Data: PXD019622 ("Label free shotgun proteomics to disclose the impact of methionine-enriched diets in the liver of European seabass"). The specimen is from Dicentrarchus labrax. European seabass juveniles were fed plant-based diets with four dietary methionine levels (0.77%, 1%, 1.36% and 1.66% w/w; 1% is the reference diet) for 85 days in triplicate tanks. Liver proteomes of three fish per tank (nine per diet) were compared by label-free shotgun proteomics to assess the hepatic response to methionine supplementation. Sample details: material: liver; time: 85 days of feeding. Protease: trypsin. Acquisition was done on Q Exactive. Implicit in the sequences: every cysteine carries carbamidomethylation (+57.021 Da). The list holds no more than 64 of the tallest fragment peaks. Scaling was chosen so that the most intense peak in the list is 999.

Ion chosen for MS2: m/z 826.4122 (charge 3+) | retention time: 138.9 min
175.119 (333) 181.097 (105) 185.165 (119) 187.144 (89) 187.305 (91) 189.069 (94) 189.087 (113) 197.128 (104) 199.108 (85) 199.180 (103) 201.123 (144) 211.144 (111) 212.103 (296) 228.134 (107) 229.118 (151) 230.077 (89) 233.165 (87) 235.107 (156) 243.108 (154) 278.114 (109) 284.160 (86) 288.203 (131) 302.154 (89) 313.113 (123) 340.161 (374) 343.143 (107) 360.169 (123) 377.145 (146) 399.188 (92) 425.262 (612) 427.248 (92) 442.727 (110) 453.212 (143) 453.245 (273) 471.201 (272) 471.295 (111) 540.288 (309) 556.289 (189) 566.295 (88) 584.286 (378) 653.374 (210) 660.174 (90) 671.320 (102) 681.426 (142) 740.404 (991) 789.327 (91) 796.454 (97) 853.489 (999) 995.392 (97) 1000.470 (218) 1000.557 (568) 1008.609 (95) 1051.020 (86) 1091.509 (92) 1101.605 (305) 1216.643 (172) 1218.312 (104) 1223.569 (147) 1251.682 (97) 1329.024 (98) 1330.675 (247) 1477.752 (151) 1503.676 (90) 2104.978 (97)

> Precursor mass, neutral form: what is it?
2476.215 Da, calculated as (m/z − 1.00728) × 3.

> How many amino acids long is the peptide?
The peptide is 21 residues long.

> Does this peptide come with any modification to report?
None.

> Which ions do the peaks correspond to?
- 175.119: y1+
- 288.203: y2+
- 425.262: y3+
- 540.288: y4+
- 653.374: y5+
- 740.404: y6+
- 853.489: y7+
- 427.248: y7++
- 1000.557: y8+
- 1101.605: y9+
- 1216.643: y10+
- 1330.675: y11+
- 1477.752: y12+
- 343.143: b3+
- 471.201: b4+
- 584.286: b5+
- 671.320: b6+
- 1000.470: b9+
- 556.289: a5+
- 189.087: int(ST)
- 201.123: int(IS)
- 212.103: int(PN)
- 229.118: int(LD)
- 230.077: int(ND)
- 243.108: int(NQ)
- 340.161: int(PNQ)
- 377.145: int(DFN)
- 453.212: int(SLDH)
- 453.245: int(PNQI)

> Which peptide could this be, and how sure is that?
  MPNQISTLDFNDTFLSLDHLR [99%]

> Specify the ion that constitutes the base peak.
m/z 853.489: y7+, the last 7 residues (LSLDHLR), charge 1+.

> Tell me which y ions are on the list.
y1, y2, y3, y4, y5, y6, y7, y8, y9, y10, y11 and y12.

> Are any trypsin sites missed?
None present.

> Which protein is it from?
RNA helicase aquarius (aqr, A0A8C4E951), residues 708 to 728.